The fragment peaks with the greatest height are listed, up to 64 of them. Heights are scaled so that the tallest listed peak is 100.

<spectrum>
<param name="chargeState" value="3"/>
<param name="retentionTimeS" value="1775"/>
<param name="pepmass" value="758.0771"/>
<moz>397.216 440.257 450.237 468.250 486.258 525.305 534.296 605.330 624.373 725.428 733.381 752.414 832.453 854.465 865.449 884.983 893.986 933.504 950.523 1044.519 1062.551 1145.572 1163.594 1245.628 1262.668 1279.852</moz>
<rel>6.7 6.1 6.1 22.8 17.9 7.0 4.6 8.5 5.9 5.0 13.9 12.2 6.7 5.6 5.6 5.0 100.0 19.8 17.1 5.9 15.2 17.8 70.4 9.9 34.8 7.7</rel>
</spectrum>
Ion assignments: b4-H2O (468.250); b4 (486.258); internal PADLK (525.305); y5 (534.296); y6 (605.330); internal PADLKV (624.373); y7 (733.381); y14²⁺ (752.414); y8 (832.453); y17-H2O²⁺ (884.983); y17²⁺ (893.986); y9 (933.504); y18²⁺ (950.523); y10-H2O (1044.519); y10 (1062.551); y11-H2O (1145.572); y11 (1163.594); y12-NH3 (1245.628); y12 (1262.668)
Hits:
  EDKLPADLKVTETVQANSSVK | 0.99
Modifications: none
Elemental formula: C97H166N26O36
Error: +6.0 ppm
Share of listed intensity explained: 90%
Backbone bonds with an ion: 11 of 20
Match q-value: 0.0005
Measured neutral mass: 2271.209 Da
Order taken from the database: E1-K3, P5-D7, L8-K9, N17-K21

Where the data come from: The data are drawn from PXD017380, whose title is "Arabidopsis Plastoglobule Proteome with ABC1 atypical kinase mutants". The biological source of the sample is Arabidopsis thaliana. Experimental condition: strain: Col-0; time: 2.5 weeks growth; medium: soil, 16 hour photoperiod. Enzyme: trypsin. Instrument of acquisition: Q Exactive.